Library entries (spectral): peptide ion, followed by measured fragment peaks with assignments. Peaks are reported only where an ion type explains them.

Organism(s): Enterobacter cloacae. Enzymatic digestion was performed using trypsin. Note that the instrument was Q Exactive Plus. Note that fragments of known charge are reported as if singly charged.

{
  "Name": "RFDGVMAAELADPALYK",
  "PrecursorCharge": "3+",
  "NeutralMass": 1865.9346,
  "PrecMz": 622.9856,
  "peak_mz": [129.103, 130.087, 136.076, 147.113, 274.119, 282.181, 284.126, 300.153, 310.176, 355.163, 419.208, 423.261, 476.225, 547.299, 575.296, 591.354, 678.344, 706.338, 749.377, 777.374, 820.413, 848.412, 890.502, 949.460, 950.450, 977.455, 1019.542],
  "intensity": [232, 138, 125, 182, 54, 179, 129, 83, 205, 68, 97, 78, 68, 110, 503, 999, 142, 877, 145, 172, 168, 426, 345, 104, 87, 947, 153],
  "label": ["y1-H2O", "y1-NH3", "Imm-Y", "y1", "int. MAA", "int. PAL", "int. ADP", "int. LAD", "y2", "int. ADPA", "b3", "y3", "b4", "a5", "b5", "y5", "a6", "b6", "a7", "b7", "a8", "b8", "y8", "a9", "a9 isotope", "b9", "y9"]
}
Reliability: 99%

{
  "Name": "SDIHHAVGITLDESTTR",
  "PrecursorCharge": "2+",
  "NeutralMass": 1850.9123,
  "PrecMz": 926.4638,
  "peak_mz": [175.118, 209.102, 251.150, 275.125, 388.210, 425.216, 435.201, 453.210, 459.247, 464.250, 562.273, 590.271, 593.289, 633.311, 661.306, 708.316, 732.382, 760.375, 817.404, 821.401, 922.448, 930.481, 1035.534, 1092.554, 1191.624, 1259.642, 1262.660, 1399.720, 1536.780, 1649.862, 1851.924],
  "intensity": [28, 22, 18, 34, 25, 88, 11, 192, 11, 30, 107, 154, 101, 18, 152, 18, 19, 145, 16, 15, 82, 12, 42, 387, 290, 17, 474, 505, 143, 134, 999],
  "label": ["y1", "int. HA", "int. IH", "int. HH", "int. IHH", "a4", "b4-H2O", "b4", "int. IHHA", "y4", "a5", "b5", "y5", "a6", "b6", "y6", "a7", "b7", "b8", "y7", "y8", "b9", "y9", "y10", "y11", "b12", "y12", "y13", "y14", "y15", "prec"]
}
Reliability: 99%

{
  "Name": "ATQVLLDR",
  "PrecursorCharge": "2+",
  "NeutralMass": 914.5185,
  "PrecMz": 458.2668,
  "peak_mz": [72.082, 74.061, 84.045, 86.097, 88.040, 101.072, 112.087, 145.097, 155.082, 158.093, 173.092, 175.119, 200.140, 201.124, 212.104, 213.160, 228.135, 229.119, 230.114, 258.662, 273.121, 283.141, 290.146, 301.152, 372.224, 400.218, 403.231, 516.315, 615.384, 725.432, 726.417, 743.442],
  "intensity": [325, 212, 292, 999, 70, 659, 41, 433, 306, 54, 292, 518, 120, 38, 84, 45, 54, 43, 172, 82, 55, 265, 176, 112, 38, 40, 504, 924, 964, 617, 240, 557],
  "label": ["Imm-V", "Imm-T", "Imm-Q-NH3", "Imm-L/I", "Imm-D", "Imm-Q", "Imm-R-NH3", "a2", "b2-H2O", "y1-NH3", "b2", "y1", "int. QV-CO", "int. LD-CO", "int. TQ-H2O", "int. VL", "int. QV", "int. LD", "int. TQ", "y4(2+)", "y2-NH3", "b3-H2O", "y2", "b3", "y6(2+)", "b4", "y3", "y4", "y5", "y6-H2O", "y6-NH3", "y6"]
}
Reliability: 99%

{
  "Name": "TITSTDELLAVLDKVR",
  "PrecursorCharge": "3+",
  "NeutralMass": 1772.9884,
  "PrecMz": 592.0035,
  "peak_mz": [143.118, 157.134, 161.092, 171.077, 171.113, 175.120, 185.129, 187.145, 189.087, 197.129, 215.140, 217.083, 244.131, 245.077, 274.188, 315.701, 346.128, 358.164, 402.284, 405.166, 433.162, 459.210, 517.312, 630.396, 635.872, 636.383, 729.467, 729.914, 800.502, 843.419, 844.436, 913.587, 1026.673, 1155.719, 1270.745, 1371.794, 1541.872, 1559.868],
  "intensity": [48, 16, 26, 17, 11, 55, 18, 999, 39, 11, 176, 26, 11, 29, 15, 15, 25, 25, 95, 26, 22, 33, 88, 191, 29, 21, 247, 90, 505, 22, 14, 369, 145, 105, 41, 113, 30, 368],
  "label": ["int. AV-CO", "int. LA-CO", "int. TS-CO", "int. TS-H2O", "int. AV", "y1", "int. LA", "a2", "int. TS", "b2-H2O", "b2", "int. TD", "int. DK", "int. DE", "y2", "y5(2+)", "int. TDE", "int. DEL", "y3", "int. TSTD", "int. STDE", "int. TDEL", "y4", "y5", "y11(2+)", "y11(2+) isotope", "y6", "y13(2+)", "y7", "b8-H2O", "b8-H2O isotope", "y8", "y9", "y10", "y11", "y12", "y14-H2O", "y14"]
}
Reliability: 99%

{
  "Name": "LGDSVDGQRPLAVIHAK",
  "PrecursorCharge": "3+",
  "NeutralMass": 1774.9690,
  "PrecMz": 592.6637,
  "peak_mz": [129.103, 143.119, 147.113, 171.114, 175.072, 203.067, 209.105, 218.151, 251.151, 260.089, 286.141, 337.199, 355.165, 355.211, 373.177, 454.234, 468.296, 567.365, 638.399, 794.438, 848.540, 1004.642, 1189.723, 1280.700, 1304.750, 1308.697, 1309.704, 1403.820, 1473.834, 1490.851, 1588.861, 1605.879, 1644.884, 1662.899],
  "intensity": [47, 65, 20, 136, 14, 23, 72, 98, 24, 29, 96, 14, 37, 170, 22, 16, 58, 20, 15, 13, 56, 19, 455, 35, 468, 189, 281, 191, 20, 428, 44, 408, 151, 999],
  "label": ["y1-H2O", "a2", "y1", "b2", "int. DS-CO", "int. DS", "int. HA", "y2", "int. IH", "int. GDS", "b3", "y3-H2O", "b4-H2O", "y3", "b4", "b5-H2O", "y4", "y5", "y6", "y15-H2O(2+)", "y8", "y9", "y11", "a13", "y12", "b13", "b13 isotope", "y13", "y14-NH3", "y14", "y15-NH3", "y15", "y16-H2O", "y16"]
}
Reliability: 99%

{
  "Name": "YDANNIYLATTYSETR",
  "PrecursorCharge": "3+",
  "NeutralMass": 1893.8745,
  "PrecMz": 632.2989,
  "peak_mz": [136.076, 155.082, 157.134, 158.093, 173.092, 175.120, 185.092, 185.129, 186.087, 200.140, 203.103, 228.135, 229.093, 249.160, 251.103, 259.141, 276.167, 277.157, 279.098, 300.130, 342.178, 350.135, 391.199, 405.211, 413.216, 415.157, 464.175, 492.242, 561.193, 578.221, 637.297, 655.306, 663.308, 674.279, 691.305, 738.345, 756.353, 837.342, 839.388, 854.368, 857.402, 910.429, 928.438, 950.419, 967.458, 1023.512, 1041.523, 1186.573, 1204.585],
  "intensity": [999, 41, 47, 34, 55, 158, 41, 54, 61, 127, 30, 76, 56, 90, 132, 51, 251, 67, 187, 64, 47, 39, 28, 78, 53, 48, 46, 429, 75, 130, 40, 662, 31, 177, 273, 95, 481, 158, 58, 215, 703, 245, 595, 32, 58, 197, 252, 151, 118],
  "label": ["Imm-Y", "int. AT-H2O", "int. LA-CO", "y1-NH3", "int. AT", "y1", "int. TT-H2O", "int. LA", "int. AN", "int. NI-CO", "int. TT", "int. NI", "int. NN", "int. IY-CO", "a2", "y2-NH3", "y2", "int. IY", "b2", "int. ANN", "int. NNI", "b3", "int. NIY", "y3", "int. ANNI", "int. DANN", "b4", "y4", "b5-NH3", "b5", "y5-H2O", "y5", "a6", "b6-NH3", "b6", "y6-H2O", "y6", "b7-NH3", "y7-H2O", "b7", "y7", "y8-H2O", "y8", "b8-NH3", "b8", "y9-H2O", "y9", "y10-H2O", "y10"]
}
Reliability: 99%